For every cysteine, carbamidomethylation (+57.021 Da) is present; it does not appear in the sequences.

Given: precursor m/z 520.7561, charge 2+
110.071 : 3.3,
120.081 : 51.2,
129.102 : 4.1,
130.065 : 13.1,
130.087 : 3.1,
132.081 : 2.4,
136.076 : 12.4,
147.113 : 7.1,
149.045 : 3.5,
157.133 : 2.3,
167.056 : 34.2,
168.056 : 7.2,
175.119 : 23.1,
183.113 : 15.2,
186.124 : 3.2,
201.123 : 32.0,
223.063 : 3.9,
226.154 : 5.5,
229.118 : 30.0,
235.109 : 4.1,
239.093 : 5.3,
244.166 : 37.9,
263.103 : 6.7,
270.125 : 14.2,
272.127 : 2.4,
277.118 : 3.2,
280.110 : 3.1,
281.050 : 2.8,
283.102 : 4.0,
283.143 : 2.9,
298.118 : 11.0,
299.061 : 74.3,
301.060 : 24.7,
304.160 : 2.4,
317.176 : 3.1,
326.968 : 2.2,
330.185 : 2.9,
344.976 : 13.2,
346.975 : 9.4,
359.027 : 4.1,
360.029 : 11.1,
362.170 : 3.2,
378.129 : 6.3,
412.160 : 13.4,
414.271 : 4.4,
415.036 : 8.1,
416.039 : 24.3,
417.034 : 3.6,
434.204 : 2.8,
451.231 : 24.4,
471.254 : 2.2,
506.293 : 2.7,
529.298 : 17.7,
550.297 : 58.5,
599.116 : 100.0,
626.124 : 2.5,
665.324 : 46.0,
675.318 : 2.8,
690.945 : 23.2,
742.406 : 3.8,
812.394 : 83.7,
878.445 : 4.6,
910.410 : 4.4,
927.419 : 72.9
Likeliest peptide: IDFDVFER
Probability correct: 0.99
Molecular formula: C48H69N11O15
Backbone bonds with an ion: 7 of 7
From protein: Dynein heavy chain at 16F (Dhc16F, Q9VWZ3)
Assigned peaks: F immonium at 120.081; y1 at 175.119; a2 at 201.123; b2 at 229.118; DF-CO internal at 235.109; DF internal at 263.103; FE internal at 277.118; y2 at 304.160; FDV internal at 362.170; DFD internal at 378.129; y3-NH3 at 434.204; y3 at 451.231; y4 at 550.297; y5 at 665.324; y6 at 812.394; y7 at 927.419

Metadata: Sample from Drosophila melanogaster. Proteomic analysis of sperm isolated from seminal vesicles of Drosophila melanogaster males to expand the sperm proteome. Sperm came from 7-day-old virgin and mated males, about 300 males pooled per replicate, with two biological replicates per condition planned. Conditions of this sample: strain: w1118; material: sperm from seminal vesicles; time: 7 days old; medium: cornmeal medium. Proteolytic enzyme: trypsin. The data come from Q Exactive.